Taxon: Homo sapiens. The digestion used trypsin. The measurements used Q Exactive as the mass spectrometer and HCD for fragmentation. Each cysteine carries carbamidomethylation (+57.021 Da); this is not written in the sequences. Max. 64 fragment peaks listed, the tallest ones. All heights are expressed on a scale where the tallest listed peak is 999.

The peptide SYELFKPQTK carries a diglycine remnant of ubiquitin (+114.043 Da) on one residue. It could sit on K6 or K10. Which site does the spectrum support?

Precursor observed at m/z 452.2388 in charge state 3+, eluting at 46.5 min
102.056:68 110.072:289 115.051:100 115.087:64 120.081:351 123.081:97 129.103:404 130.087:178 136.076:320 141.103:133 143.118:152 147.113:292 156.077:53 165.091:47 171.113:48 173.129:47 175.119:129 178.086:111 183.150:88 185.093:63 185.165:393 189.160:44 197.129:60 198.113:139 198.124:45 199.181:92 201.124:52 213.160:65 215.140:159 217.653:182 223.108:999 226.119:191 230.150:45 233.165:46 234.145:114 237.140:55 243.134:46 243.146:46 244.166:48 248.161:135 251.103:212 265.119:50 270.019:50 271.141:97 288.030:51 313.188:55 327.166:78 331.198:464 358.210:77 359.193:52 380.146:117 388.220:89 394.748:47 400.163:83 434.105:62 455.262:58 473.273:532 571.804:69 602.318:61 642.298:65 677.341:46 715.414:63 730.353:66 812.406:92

The site is K6: SYELFK(gg)PQTK. Fits K6, not K10: y1 at 147.113, y2 at 248.161 and y4 at 473.273.

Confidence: almost certain, 99%
Peak assignments: imm(E) at 102.056, imm(F) at 120.081, y1-H2O at 129.103, y1-NH3 at 130.087, imm(Y) at 136.076, y1 at 147.113, internal-PQ-CO at 198.124, internal-EL-CO at 215.140, a2 at 223.108, internal-PQ at 226.119, y2-H2O at 230.150, y4^2 at 237.140, internal-EL at 243.134, y2 at 248.161, b2 at 251.103, internal-PQT at 327.166, y5^2 at 358.210, y3-NH3 at 359.193, b3 at 380.146, y4-H2O at 455.262, y4 at 473.273, y5 at 715.414